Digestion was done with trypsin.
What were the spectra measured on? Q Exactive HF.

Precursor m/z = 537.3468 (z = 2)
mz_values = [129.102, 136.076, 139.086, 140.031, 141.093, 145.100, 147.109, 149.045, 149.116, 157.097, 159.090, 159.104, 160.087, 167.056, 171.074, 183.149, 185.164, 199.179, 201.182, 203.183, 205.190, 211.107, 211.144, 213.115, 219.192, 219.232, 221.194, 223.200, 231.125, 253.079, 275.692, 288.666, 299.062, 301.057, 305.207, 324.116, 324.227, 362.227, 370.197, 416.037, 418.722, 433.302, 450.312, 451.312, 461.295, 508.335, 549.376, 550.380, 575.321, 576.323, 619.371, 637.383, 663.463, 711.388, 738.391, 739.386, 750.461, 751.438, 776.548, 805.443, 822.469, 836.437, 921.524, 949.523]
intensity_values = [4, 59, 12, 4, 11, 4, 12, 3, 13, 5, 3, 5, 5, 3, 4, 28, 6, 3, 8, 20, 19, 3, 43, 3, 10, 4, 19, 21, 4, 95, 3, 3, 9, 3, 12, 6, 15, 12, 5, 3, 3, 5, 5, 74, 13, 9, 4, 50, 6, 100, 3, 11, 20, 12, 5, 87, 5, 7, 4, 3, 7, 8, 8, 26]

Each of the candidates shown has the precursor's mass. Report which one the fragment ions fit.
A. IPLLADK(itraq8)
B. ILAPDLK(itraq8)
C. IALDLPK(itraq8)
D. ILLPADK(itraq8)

Pick A, IPLLADK(itraq8).

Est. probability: 90%
Peaks accounted for: 451.312 = y1, 211.144 = b2, 183.149 = a2, 324.227 = b3, 637.383 = y3, 750.461 = y4, 619.371 = y3-H2O